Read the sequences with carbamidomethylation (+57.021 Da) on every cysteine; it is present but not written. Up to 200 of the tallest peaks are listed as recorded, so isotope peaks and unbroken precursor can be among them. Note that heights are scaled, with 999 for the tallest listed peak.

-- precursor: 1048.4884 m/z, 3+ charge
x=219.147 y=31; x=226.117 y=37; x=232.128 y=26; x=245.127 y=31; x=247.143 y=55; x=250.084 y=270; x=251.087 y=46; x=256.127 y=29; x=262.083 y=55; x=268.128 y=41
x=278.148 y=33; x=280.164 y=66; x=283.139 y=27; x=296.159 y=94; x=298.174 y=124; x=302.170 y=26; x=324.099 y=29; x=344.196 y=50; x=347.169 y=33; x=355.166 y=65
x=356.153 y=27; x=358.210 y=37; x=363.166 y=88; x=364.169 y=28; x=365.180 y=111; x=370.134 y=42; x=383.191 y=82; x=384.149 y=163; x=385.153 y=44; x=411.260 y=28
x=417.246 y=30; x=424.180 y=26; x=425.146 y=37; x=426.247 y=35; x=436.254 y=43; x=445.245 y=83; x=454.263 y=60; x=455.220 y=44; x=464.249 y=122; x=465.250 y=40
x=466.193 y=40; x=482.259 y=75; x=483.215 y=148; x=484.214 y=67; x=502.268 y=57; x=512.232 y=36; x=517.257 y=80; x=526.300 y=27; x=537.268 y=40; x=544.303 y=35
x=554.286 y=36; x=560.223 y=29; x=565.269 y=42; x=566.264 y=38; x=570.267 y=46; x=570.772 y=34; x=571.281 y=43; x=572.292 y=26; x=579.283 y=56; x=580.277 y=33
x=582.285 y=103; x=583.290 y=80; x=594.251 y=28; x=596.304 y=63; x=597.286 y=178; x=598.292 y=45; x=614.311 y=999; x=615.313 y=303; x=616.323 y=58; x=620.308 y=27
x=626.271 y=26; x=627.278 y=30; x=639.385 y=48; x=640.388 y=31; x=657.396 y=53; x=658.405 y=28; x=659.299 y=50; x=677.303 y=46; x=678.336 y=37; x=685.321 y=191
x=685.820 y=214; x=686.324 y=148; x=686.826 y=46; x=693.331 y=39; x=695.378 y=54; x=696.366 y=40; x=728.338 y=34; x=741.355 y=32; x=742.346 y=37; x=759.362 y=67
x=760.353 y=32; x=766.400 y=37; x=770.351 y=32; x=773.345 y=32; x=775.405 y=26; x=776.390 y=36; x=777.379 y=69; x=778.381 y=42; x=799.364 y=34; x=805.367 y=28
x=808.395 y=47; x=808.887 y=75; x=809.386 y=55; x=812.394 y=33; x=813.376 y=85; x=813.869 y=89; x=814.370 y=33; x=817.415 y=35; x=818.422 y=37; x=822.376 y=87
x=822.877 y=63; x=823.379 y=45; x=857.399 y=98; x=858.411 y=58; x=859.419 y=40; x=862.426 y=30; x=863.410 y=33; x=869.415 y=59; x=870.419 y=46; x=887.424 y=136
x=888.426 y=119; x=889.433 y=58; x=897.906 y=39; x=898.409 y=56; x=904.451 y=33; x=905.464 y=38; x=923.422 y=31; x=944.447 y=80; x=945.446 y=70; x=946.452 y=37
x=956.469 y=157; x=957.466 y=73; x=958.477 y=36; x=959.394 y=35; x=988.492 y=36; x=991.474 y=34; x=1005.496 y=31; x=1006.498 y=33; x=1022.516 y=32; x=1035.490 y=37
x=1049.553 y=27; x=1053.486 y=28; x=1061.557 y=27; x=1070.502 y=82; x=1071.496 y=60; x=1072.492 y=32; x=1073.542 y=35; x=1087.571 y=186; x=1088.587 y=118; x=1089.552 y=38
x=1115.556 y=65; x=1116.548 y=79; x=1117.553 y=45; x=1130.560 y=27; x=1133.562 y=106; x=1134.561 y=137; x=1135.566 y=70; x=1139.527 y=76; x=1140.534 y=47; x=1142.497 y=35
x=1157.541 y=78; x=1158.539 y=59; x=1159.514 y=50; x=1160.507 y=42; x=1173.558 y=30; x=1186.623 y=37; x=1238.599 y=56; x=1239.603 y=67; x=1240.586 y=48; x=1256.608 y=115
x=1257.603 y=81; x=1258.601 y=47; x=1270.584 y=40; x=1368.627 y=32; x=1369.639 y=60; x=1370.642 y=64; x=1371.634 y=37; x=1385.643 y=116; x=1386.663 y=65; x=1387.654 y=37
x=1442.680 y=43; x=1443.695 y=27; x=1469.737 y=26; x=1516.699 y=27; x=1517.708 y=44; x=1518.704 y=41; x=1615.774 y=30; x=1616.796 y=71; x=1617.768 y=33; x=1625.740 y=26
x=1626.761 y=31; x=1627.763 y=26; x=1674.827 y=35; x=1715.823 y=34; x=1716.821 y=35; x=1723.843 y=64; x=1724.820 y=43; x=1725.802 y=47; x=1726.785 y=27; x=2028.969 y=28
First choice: SPIFGPEEVNSVEGNSVSITCYYPPTSVN
Chance of being right: 0.90
Modified residues: only the fixed ones
Chemical formula: C138H207N33O49S
Theoretical neutral mass: 3142.4441 Da
Cleavages seen: 14 of 28
Measured neutral mass: 3142.443 Da
Assigned peaks:
mz,ion
614.311,y6
615.313,y6 isotope
597.286,y6-NH3
956.469,b9
298.174,b3
1385.643,b13
1256.608,b12
857.399,b8
296.159,int(PPT)
445.245,b4
1070.502,b10
383.191,int(PPTS)
1257.603,b12 isotope
517.257,y5
1157.541,b11
1139.527,b11-H2O
482.259,int(PPTSV)
957.466,b9 isotope
777.379,y7
759.362,y7-H2O
1239.603,b12-NH3
280.164,b3-H2O
596.304,y6-H2O
1158.539,b11 isotope
502.268,b5
1238.599,b12-H2O
1140.534,b11-H2O isotope
1725.802,b17-NH3
1258.601,b12 2nd isotope
598.292,y6-NH3 isotope
1442.680,b14
1724.820,b17-H2O
778.381,y7 isotope
425.146,int(TCY)
358.210,int(PIF)
958.477,b9 2nd isotope
278.148,int(PPT-H2O)
760.353,y7-NH3
1368.627,b13-NH3
923.422,y8-NH3
417.246,a4
1053.486,b10-NH3
1443.695,b14 isotope
302.170,int(SIT)
232.128,y2
1625.740,b16-H2O

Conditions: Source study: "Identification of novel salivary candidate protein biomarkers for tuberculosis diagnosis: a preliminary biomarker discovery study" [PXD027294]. Taxon: Homo sapiens. The digestion used trypsin. The mass spectrometer used was Q Exactive, with HCD as the fragmentation method.